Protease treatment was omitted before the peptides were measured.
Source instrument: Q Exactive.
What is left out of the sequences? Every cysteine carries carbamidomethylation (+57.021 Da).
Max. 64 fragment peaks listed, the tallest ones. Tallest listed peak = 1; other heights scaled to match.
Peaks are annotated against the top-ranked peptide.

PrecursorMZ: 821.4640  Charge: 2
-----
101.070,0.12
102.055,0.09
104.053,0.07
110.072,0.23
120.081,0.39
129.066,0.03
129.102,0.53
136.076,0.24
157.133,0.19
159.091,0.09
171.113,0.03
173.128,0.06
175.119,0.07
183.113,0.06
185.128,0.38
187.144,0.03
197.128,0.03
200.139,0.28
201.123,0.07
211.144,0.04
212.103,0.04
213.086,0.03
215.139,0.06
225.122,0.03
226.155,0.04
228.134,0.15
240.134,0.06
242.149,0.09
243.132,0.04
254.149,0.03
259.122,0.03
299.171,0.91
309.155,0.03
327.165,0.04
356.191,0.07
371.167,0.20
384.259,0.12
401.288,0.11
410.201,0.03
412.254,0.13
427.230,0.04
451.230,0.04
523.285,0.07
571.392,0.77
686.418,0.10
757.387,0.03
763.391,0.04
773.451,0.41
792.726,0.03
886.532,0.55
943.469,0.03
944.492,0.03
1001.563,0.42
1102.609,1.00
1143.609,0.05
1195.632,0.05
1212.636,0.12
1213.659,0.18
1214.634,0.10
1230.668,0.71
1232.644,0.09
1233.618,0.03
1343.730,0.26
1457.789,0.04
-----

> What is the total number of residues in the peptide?
15 amino acid residues.

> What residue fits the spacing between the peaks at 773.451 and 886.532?
The gap amounts to 113.081; the matching residue is leucine or isoleucine (L/I) at residue mass 113.084.

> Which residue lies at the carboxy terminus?
That is leucine or isoleucine (L/I).

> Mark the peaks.
401.288 (y3) | 571.392 (y5) | 686.418 (y6) | 773.451 (y7) | 886.532 (y8) | 1001.563 (y9) | 1102.609 (y10) | 1230.668 (y11) | 1457.789 (y13) | 185.128 (b2) | 299.171 (b3) | 412.254 (b4) | 384.259 (y3-NH3) | 523.285 (b5-NH3) | 157.133 (a2) | 171.113 (int GL) | 173.128 (int LS-CO) | 183.113 (int LS-H2O) | 200.139 (int NL-CO) | 201.123 (int LS) | 228.134 (int NL) | 242.149 (int LQ) | 356.191 (int NLQ) | 427.230 (int ANLQ) | 101.070 (imm(Q))

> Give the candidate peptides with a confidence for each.
IANLQTDLSDGLRLI
Posterior probability: 99%

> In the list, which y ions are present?
y3, y5, y6, y7, y8, y9, y10, y11 and y13.

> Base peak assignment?
The ion y10 gives the peak at m/z 1102.609; it corresponds to the last 10 residues (TDLSDGLRLI), charge 1+.

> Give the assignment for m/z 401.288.
The ion y3 accounts for m/z 401.288: the last 3 residues (RLI), charge 1+.

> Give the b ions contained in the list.
b2, b3 and b4.